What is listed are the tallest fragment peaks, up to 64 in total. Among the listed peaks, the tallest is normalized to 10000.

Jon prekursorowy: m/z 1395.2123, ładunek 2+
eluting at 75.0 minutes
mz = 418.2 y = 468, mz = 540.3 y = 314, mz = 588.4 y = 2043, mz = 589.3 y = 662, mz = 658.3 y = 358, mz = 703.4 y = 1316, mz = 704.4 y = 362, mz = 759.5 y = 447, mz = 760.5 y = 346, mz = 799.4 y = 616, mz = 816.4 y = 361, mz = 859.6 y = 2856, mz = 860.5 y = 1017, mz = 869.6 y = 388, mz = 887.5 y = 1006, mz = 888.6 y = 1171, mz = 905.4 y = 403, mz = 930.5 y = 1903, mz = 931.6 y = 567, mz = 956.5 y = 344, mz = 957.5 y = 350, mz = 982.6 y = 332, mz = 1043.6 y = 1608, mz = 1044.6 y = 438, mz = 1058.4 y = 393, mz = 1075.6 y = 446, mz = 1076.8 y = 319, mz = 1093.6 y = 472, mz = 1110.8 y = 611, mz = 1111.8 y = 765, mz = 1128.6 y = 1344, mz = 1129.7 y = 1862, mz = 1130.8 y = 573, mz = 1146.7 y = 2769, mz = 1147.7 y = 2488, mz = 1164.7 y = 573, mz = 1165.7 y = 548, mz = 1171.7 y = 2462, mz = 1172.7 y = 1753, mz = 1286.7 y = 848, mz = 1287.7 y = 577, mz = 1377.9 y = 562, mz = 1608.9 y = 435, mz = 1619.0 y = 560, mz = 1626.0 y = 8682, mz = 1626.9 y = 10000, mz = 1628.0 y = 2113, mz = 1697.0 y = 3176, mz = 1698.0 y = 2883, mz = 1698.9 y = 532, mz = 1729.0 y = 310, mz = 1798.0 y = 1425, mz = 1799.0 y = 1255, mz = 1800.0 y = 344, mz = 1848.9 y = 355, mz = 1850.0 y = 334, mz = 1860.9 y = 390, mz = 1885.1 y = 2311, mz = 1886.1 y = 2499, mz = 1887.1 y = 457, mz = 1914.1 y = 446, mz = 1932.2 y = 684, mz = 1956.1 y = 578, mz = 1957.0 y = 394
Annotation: 418.2 y3, 588.4 y5, 703.4 y6, 859.6 y8, 930.5 y9, 1043.6 y10, 1171.7 y12, 1286.7 y13, 1626.0 y16, 1697.0 y17, 1798.0 y18, 1885.1 y19, 1956.1 y20, 905.4 b9, 1093.6 b11, 1164.7 b12, 1619.0 b16, 1608.9 y16-NH3, 658.3 b6-H2O, 759.5 b7-H2O, 816.4 b8-H2O, 887.5 b9-H2O, 888.6 b9-NH3, 1075.6 b11-H2O, 1146.7 b12-H2O, 1729.0 b18-H2O, 1914.1 b20-NH3, 589.3 y5 isotope, 704.4 y6 isotope, 860.5 y8 isotope, 931.6 y9 isotope, 1044.6 y10 isotope, 1172.7 y12 isotope, 1287.7 y13 isotope, 1626.9 y16 isotope, 1698.0 y17 isotope, 1799.0 y18 isotope, 1886.1 y19 isotope, 1957.0 y20 isotope
Top hit: FTVNTLTGASTAPELDGALAGVDGIGWR (confidence 0.90)
PTMs: none
Theoretical neutral mass: 2788.4032 Da
Mass error: +2.5 ppm
Residues whose order the peaks leave open: F1-G8, P13-L15, G17-A18, G21-V22, G24-I25, G26-R28

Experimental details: The biological material was derived from Cutibacterium granulosum DSM 20700. The proteins were cleaved with trypsin. Instrument = Orbitrap Fusion Lumos; fragmentation = CID. Low-resolution MS/MS; allow 0.5 m/z on fragment masses.